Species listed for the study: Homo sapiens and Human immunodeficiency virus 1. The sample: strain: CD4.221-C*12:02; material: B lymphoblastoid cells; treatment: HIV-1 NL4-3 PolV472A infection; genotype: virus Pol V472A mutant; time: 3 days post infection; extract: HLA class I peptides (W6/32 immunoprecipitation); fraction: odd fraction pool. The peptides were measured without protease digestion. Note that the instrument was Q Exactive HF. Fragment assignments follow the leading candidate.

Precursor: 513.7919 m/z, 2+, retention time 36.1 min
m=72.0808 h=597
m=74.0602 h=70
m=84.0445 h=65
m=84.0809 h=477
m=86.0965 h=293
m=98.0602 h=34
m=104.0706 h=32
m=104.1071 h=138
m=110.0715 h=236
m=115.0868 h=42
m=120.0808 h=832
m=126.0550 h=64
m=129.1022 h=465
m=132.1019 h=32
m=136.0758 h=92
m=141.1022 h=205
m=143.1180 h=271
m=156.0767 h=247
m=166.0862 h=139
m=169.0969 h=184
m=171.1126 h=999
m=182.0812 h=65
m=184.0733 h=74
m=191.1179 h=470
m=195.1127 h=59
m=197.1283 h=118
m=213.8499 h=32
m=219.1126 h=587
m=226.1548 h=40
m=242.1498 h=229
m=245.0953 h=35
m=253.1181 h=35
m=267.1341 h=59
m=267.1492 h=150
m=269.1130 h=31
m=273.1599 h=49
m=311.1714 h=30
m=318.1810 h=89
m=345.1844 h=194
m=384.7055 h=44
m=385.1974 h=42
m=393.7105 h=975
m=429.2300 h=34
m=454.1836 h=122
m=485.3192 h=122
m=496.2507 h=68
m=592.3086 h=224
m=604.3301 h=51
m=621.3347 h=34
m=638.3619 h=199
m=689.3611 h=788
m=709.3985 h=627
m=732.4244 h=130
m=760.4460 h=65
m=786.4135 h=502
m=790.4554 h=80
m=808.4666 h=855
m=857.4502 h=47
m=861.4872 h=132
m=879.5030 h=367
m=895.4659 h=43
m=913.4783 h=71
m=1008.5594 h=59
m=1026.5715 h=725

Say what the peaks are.
166.0862: y1 +F, 267.1341: y2 +T, 638.3619: y5 +SRK, 709.3985: y6 +A, 808.4666: y7 +V, 879.5030: y8 +A, 219.1126: b2 +FA, 318.1810: b3 +V, 760.4460: b7, 861.4872: b8 +T, 621.3347: y5-NH3, 311.1714: y5-NH3++, 790.4554: y7-H2O, 191.1179: a2, 1026.5715: prec, 242.1498: internal-AVA, 72.0808: immonium V, 74.0602: immonium T, 84.0809: immonium K-NH3, 120.0808: immonium F

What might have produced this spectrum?
FAVASRKTF (prob. 99%)